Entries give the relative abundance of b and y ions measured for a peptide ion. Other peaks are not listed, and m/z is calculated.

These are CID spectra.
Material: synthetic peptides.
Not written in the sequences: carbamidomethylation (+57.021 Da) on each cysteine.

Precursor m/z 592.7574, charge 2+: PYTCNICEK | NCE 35
261.123 (154) = b2
275.139 (3) = y4++
276.155 (24) = y2
332.160 (2) = y5++
362.171 (76) = b3
412.175 (3) = y6++
436.186 (159) = y3
462.699 (26) = y7++
522.202 (33) = b4
544.231 (64) = y8++
549.270 (55) = y4
636.245 (22) = b5
663.313 (91) = y5
749.329 (63) = b6
823.344 (236) = y6
909.359 (22) = b7
924.391 (1000) = y7
1038.402 (50) = b8
1087.455 (141) = y8

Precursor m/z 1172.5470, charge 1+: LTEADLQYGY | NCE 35
344.182 (8) = b3
402.166 (22) = y3
415.219 (7) = b4
530.225 (231) = y4
530.246 (231) = b5
643.309 (231) = y5
643.330 (231) = b6
758.336 (50) = y6
771.388 (610) = b7
829.373 (51) = y7
934.452 (1000) = b8
958.415 (67) = y8
991.473 (436) = b9
1059.463 (9) = y9

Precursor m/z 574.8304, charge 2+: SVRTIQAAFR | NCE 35
175.119 (157) = y1
187.108 (27) = b2
279.174 (4) = b5++
296.664 (11) = y5++
322.187 (37) = y2
343.203 (122) = b6++
343.209 (122) = b3
353.206 (9) = y6++
378.722 (54) = b7++
393.224 (78) = y3
414.240 (40) = b8++
444.257 (89) = b4
464.262 (238) = y4
481.780 (68) = y8++
531.314 (103) = y9++
557.341 (1000) = b5
592.320 (191) = y5
685.399 (156) = b6
705.404 (299) = y6
756.436 (152) = b7
806.452 (623) = y7
827.473 (507) = b8
974.542 (463) = b9
1061.621 (11) = y9

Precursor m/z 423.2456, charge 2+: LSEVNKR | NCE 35
175.119 (156) = y1
201.123 (152) = b2
258.666 (45) = y4++
303.214 (50) = y2
323.188 (388) = y5++
330.166 (81) = b3
336.190 (28) = b6++
366.704 (1000) = y6++
417.257 (327) = y3
429.234 (25) = b4
516.325 (264) = y4
543.277 (20) = b5
645.368 (504) = y5
671.372 (57) = b6
732.400 (188) = y6

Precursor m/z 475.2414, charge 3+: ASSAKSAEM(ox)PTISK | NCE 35
147.113 (7) = y1
159.076 (62) = b2
174.118 (1) = y3++
223.124 (2) = b5++
234.145 (9) = y2
246.108 (6) = b3
266.640 (3) = b6++
273.168 (28) = y5++
302.158 (3) = b7++
317.146 (8) = b4
346.686 (65) = y6++
347.229 (65) = y3
366.680 (13) = b8++
411.207 (101) = y7++
440.197 (96) = b9++
445.241 (32) = b5
446.726 (11) = y8++
448.277 (18) = y4
488.724 (5) = b10++
490.242 (10) = y9++
532.273 (12) = b6
539.248 (15) = b11++
545.329 (240) = y5
554.289 (67) = y10++
589.808 (104) = y11++
595.790 (13) = b12++
603.310 (18) = b7
633.324 (1000) = y12++
639.306 (39) = b13++
676.840 (95) = y13++
692.365 (19) = y6
732.352 (24) = b8
821.407 (3) = y7
879.388 (12) = b9
892.444 (1) = y8
979.477 (2) = y9
1077.488 (1) = b11

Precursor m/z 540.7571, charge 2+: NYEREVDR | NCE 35
175.119 (352) = y1
278.114 (34) = b2
282.132 (1) = b4++
290.146 (27) = y2
337.683 (311) = y5++
346.654 (2) = b5++
389.214 (182) = y3
396.188 (9) = b6++
402.204 (48) = y6++
407.156 (48) = b3
453.701 (17) = b7++
483.736 (75) = y7++
518.257 (182) = y4
563.257 (38) = b4
674.358 (14) = y5
692.300 (150) = b5
791.368 (75) = b6
803.401 (13) = y6
906.395 (1000) = b7
966.464 (2) = y7

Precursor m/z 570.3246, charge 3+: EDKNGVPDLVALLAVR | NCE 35
175.119 (119) = y1
229.658 (12) = y4++
244.111 (17) = b4++
245.077 (9) = b2
274.187 (514) = y2
286.200 (40) = y5++
322.156 (61) = b6++
345.224 (833) = y3
371.253 (66) = y7++
373.172 (5) = b3
427.795 (36) = y8++
428.196 (36) = b8++
458.309 (806) = y4
484.738 (215) = b9++
487.215 (45) = b4
533.835 (548) = y10++
534.272 (1000) = b10++
544.236 (110) = b5
571.393 (5) = y5
583.369 (14) = y11++
626.333 (424) = b12++
642.430 (841) = y6
643.305 (830) = b6
668.901 (382) = y13++
682.875 (798) = b13++
718.393 (837) = b14++
740.357 (71) = b7
741.498 (280) = y7
767.927 (231) = b15++
854.582 (23) = y8
855.384 (41) = b8
968.468 (51) = b9
969.609 (41) = y9
1066.662 (37) = y10
1067.537 (29) = b10
1138.574 (19) = b11
1165.730 (1) = y11
1251.658 (1) = b12
1336.795 (8) = y13
1435.779 (2) = b14

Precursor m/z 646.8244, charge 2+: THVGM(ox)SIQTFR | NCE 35
239.114 (392) = b2
315.139 (4) = b6++
322.187 (79) = y2
338.182 (384) = b3
395.204 (27) = b4
423.235 (105) = y3
449.726 (9) = y7++
478.237 (20) = y8++
486.234 (5) = b9++
527.771 (25) = y9++
542.239 (59) = b5
551.294 (142) = y4
559.769 (1) = b10++
596.301 (235) = y10++
629.271 (136) = b6
664.378 (54) = y5
742.355 (57) = b7
751.410 (157) = y6
870.414 (92) = b8
898.445 (100) = y7
955.467 (912) = y8
971.461 (27) = b9
1054.535 (1000) = y9
1118.530 (42) = b10
1191.594 (1) = y10